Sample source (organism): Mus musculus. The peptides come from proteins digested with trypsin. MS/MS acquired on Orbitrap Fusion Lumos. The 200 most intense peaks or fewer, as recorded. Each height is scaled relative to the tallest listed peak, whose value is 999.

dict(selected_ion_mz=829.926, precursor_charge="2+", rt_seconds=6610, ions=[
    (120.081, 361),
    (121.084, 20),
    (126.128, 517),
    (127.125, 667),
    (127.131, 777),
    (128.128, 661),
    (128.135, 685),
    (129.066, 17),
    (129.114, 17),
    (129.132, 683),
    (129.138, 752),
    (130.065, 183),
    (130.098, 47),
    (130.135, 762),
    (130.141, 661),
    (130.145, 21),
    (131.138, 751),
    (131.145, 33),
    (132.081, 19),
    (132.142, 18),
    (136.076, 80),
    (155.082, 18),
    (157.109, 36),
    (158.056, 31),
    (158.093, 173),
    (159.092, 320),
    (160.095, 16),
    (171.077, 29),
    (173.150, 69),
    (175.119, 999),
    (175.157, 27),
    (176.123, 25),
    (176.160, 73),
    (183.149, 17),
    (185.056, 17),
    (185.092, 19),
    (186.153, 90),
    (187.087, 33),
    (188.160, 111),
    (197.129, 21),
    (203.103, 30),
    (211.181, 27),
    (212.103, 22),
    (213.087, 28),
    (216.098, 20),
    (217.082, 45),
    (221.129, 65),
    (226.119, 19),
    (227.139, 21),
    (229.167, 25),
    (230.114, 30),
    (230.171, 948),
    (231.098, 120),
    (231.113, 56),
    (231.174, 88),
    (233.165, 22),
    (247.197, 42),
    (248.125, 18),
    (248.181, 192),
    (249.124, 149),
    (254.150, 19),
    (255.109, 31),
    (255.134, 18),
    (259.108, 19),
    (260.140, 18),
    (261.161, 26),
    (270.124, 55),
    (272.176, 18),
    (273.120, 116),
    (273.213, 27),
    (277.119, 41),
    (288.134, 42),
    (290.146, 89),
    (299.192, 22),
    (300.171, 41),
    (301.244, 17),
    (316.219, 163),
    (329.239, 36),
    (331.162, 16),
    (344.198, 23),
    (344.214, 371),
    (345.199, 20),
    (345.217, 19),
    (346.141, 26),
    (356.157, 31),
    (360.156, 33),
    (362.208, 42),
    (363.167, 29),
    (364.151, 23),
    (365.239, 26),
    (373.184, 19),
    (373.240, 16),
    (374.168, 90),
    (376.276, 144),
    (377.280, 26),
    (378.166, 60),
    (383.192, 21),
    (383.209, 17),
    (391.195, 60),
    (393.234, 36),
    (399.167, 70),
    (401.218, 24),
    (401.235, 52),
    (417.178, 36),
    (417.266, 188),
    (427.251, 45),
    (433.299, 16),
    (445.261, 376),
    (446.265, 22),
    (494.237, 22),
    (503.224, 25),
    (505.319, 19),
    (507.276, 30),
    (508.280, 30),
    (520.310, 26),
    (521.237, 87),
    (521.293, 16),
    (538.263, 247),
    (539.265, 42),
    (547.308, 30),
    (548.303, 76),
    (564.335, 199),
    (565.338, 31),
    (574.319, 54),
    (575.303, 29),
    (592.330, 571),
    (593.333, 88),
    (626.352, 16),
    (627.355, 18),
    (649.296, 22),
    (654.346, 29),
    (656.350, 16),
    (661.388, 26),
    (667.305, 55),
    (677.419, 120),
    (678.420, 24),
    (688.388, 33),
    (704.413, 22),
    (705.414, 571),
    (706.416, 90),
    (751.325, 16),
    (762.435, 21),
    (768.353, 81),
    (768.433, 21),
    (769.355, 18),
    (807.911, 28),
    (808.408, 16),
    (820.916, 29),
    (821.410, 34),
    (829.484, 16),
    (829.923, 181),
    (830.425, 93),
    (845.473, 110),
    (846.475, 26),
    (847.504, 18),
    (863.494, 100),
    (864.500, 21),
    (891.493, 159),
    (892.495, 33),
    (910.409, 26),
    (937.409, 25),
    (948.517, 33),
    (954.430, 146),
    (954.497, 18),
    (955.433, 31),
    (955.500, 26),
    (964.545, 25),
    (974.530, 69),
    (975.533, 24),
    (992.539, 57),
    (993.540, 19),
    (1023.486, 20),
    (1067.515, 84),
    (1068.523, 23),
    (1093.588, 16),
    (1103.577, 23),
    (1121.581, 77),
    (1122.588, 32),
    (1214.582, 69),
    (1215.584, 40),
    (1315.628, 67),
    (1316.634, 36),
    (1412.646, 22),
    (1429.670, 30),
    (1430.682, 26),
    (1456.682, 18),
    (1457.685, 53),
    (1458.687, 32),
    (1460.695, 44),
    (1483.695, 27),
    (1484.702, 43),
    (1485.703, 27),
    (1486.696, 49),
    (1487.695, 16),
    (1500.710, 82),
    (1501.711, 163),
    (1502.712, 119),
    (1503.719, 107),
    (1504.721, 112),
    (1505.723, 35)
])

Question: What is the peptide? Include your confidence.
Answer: [+229.1629]-NTFLWTEFTDR, 0.99

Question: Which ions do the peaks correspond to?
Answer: {"120.081": "immonium F", "121.084": "immonium F isotope", "126.128": "reporter ion", "127.125": "reporter ion", "127.131": "reporter ion", "128.128": "reporter ion", "128.135": "reporter ion", "129.114": "immonium R", "129.132": "reporter ion", "129.138": "reporter ion", "130.135": "reporter ion", "130.141": "reporter ion", "130.145": "reporter ion", "131.138": "reporter ion", "131.145": "reporter ion", "132.142": "reporter ion isotope", "157.109": "y1-H2O", "158.093": "y1-NH3", "159.092": "immonium W", "160.095": "immonium W isotope", "175.119": "y1", "176.123": "y1 isotope", "203.103": "internal-TE-CO", "213.087": "internal-TE-H2O", "217.082": "internal-TD", "221.129": "internal-TF-CO", "230.171": "whole tag", "231.098": "internal-TE", "231.113": "internal-TF-H2O", "231.174": "whole tag isotope", "233.165": "internal-FL-CO", "249.124": "internal-TF", "259.108": "internal-EF-H2O", "260.140": "internal-WT-CO", "261.161": "internal-FL", "270.124": "internal-WT-H2O", "272.176": "internal-LW-CO", "273.120": "y2-NH3", "277.119": "internal-EF", "288.134": "internal-WT", "290.146": "y2", "300.171": "internal-LW", "316.219": "a1", "344.198": "internal-TFL-H2O", "344.214": "b1", "345.217": "b1 isotope", "346.141": "internal-FTD-H2O", "360.156": "internal-TEF-H2O", "362.208": "internal-TFL", "364.151": "internal-FTD", "373.184": "y3-H2O", "374.168": "y3-NH3", "378.166": "internal-TEF", "383.209": "internal-LWT-H2O", "391.195": "y3", "399.167": "internal-WTE-H2O", "401.218": "internal-LWT", "417.178": "internal-WTE", "417.266": "a2", "427.251": "b2-H2O", "445.261": "b2", "446.265": "b2 isotope", "521.237": "y4-NH3", "538.263": "y4", "539.265": "y4 isotope", "564.335": "a3", "565.338": "a3 isotope", "574.319": "b3-H2O", "575.303": "b3-NH3", "592.330": "b3", "593.333": "b3 isotope", "649.296": "y5-H2O", "667.305": "y5", "677.419": "a4", "678.420": "a4 isotope", "688.388": "b4-NH3", "705.414": "b4", "706.416": "b4 isotope", "751.325": "y6-NH3", "768.353": "y6", "769.355": "y6 isotope", "820.916": "prec-H2O++", "821.410": "prec-NH3++", "829.923": "prec++", "830.425": "prec++ isotope", "863.494": "a5", "864.500": "a5 isotope", "891.493": "b5", "892.495": "b5 isotope", "937.409": "y7-NH3", "954.430": "y7", "955.433": "y7 isotope", "964.545": "a6", "974.530": "b6-H2O", "975.533": "b6-H2O isotope", "992.539": "b6", "993.540": "b6 isotope", "1067.515": "y8", "1068.523": "y8 isotope", "1093.588": "a7", "1103.577": "b7-H2O", "1121.581": "b7", "1122.588": "b7 isotope", "1214.582": "y9", "1215.584": "y9 isotope", "1315.628": "y10", "1316.634": "y10 isotope"}

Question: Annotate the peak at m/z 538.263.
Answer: Identity of m/z 538.263: y4 - the last 4 residues (FTDR), charge 1+.